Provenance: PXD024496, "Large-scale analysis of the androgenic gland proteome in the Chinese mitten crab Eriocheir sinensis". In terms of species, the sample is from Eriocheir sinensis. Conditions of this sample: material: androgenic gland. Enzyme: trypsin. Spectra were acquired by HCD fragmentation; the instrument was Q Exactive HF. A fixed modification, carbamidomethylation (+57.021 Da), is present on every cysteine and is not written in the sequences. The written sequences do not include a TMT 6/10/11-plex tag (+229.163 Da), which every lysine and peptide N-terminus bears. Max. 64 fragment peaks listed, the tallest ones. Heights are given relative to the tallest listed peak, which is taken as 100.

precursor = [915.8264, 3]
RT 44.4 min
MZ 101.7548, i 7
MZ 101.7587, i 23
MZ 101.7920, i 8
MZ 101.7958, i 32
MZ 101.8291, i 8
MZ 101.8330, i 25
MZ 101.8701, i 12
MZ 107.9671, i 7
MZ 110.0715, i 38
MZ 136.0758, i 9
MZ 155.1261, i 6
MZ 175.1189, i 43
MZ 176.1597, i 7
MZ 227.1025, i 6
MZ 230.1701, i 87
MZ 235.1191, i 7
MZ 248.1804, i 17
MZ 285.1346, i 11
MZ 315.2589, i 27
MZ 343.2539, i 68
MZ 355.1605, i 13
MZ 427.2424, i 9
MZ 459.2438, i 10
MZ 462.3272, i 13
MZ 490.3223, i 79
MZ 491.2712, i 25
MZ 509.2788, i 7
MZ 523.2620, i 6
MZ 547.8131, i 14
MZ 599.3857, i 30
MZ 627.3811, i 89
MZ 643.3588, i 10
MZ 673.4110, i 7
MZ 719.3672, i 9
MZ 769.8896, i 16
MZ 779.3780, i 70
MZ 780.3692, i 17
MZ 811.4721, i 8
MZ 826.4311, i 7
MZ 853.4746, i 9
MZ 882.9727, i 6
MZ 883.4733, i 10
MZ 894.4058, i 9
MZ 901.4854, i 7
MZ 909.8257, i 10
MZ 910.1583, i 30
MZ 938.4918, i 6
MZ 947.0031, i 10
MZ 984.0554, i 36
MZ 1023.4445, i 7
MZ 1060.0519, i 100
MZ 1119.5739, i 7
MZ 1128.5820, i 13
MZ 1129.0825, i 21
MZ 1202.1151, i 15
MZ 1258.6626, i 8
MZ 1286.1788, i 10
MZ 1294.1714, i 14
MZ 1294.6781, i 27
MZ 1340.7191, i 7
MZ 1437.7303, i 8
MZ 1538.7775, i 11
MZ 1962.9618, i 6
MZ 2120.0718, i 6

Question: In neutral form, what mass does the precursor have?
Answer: M = (m/z − 1.00728) × 3 = 2744.457 Da.

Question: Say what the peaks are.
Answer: y17^2+ 1060.0519, b3 627.3811, intact tag 230.1701, b2 490.3223, y7 779.3780, b1 343.2539, y1 175.1189, imm(H) 110.0715, b13^2+ 984.0554, a3 599.3857, p-NH3^3+ 910.1583, a1 315.2589, b6^2+ 491.2712, y18^2+ isotope 1129.0825, y12^2+ 769.8896, y19^2+ 1202.1151, b7^2+ 547.8131, a2 462.3272, y18^2+ 1128.5820, internal-PEQ 355.1605, y12 1538.7775, internal-FH 285.1346, p-H2O^3+ 909.8257, y15^2+ 947.0031, y14^2+ isotope 883.4733, b19^2+ 1286.1788, y8 894.4058, b5 853.4746, b5^2+ 427.2424, y11^2+ 719.3672, imm(Y) 136.0758, y11 1437.7303, y13^2+ 826.4311, y9 1023.4445, internal-HP 235.1191, y18-H2O^2+ 1119.5739, y14^2+ 882.9727, y4 523.2620, internal-PE 227.1025, y15-NH3^2+ 938.4918

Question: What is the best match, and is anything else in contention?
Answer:
* LFHPEQLITGKEDAANNYAR (confident, 99%)

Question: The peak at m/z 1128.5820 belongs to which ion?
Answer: m/z 1128.5820 = y18^2+; the last 18 residues (HPEQLITGKEDAANNYAR), charge 2+.

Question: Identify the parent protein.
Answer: Tubulin alpha chain (TUBA, A0A1L1WPD3), residues 86 to 105 (not unique: other genes encoding it, 1).